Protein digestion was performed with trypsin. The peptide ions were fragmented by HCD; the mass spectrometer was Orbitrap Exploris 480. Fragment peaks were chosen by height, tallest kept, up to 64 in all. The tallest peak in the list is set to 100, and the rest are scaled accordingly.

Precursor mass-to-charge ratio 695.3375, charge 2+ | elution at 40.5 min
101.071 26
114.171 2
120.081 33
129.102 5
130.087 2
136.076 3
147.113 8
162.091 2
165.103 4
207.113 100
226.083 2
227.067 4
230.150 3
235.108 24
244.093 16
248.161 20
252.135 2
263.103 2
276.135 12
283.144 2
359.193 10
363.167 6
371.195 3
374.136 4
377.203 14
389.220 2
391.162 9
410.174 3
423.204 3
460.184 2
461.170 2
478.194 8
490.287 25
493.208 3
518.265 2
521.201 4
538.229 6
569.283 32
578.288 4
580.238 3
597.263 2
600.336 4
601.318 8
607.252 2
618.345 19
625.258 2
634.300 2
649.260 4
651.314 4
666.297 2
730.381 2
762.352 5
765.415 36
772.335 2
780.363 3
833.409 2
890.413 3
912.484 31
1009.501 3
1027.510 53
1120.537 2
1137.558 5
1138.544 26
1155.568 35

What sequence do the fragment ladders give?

Precursor m/z 695.3375 at 2+ works out to 1388.660 Da neutral mass.

We read the y series from the C-terminus, starting from water plus a proton (19.018):
y1 147.113: +128.095 = K
y2 248.161: +101.048 = T
y3 377.203: +129.042 = E
y4 490.287: +113.084 = L/I
y5 618.345: +128.058 = Q
y6 765.415: +147.070 = F
y7 912.484: +147.069 = F
y8 1027.510: +115.026 = D
y9 1155.568: +128.058 = Q
What remains between the final y ion and the whole peptide (MH+)? 234.10 = tentatively A + Y, or F + S, or H + P, order unknown

Reading the b ions from the N-terminus, with a proton (1.007) as the start:
b2 235.108: +234.101 = tentatively A + Y, or F + S, or H + P, order unknown
b3 363.167: +128.059 = Q
b4 478.194: +115.027 = D
b5 625.258: +147.064 = F
b6 772.335: +147.077 = F

Combined: <gap 234.101>QDFFQLETK. These steps give only the mass of each gap. Each L may be isoleucine.

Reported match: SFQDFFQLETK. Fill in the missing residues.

SF accounts for the 234.101 gap (calc. 234.100).
The whole peptide comes to 1388.661 Da, against 1388.660 measured.

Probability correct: 99%
Explained peaks: 101.071 = Q immonium, 120.081 = F immonium, 129.102 = y1-H2O, 130.087 = y1-NH3, 147.113 = y1, 207.113 = a2, 230.150 = y2-H2O, 235.108 = b2, 244.093 = int. QD, 248.161 = y2, 263.103 = int. DF, 276.135 = int. FQ, 359.193 = y3-H2O, 363.167 = b3, 371.195 = int. QLE, 377.203 = y3, 389.220 = int. FQL, 391.162 = int. FQD, 410.174 = int. DFF, 423.204 = int. FFQ, 460.184 = b4-H2O, 461.170 = b4-NH3, 478.194 = b4, 490.287 = y4, 518.265 = int. FQLE, 538.229 = int. FQDF, 569.283 = y9-H2O++, 578.288 = y9++, 597.263 = a5, 600.336 = y5-H2O, 601.318 = y5-NH3, 607.252 = b5-H2O, 618.345 = y5, 625.258 = b5, 765.415 = y6, 772.335 = b6, 912.484 = y7, 1009.501 = y8-H2O, 1027.510 = y8, 1137.558 = y9-H2O, 1138.544 = y9-NH3, 1155.568 = y9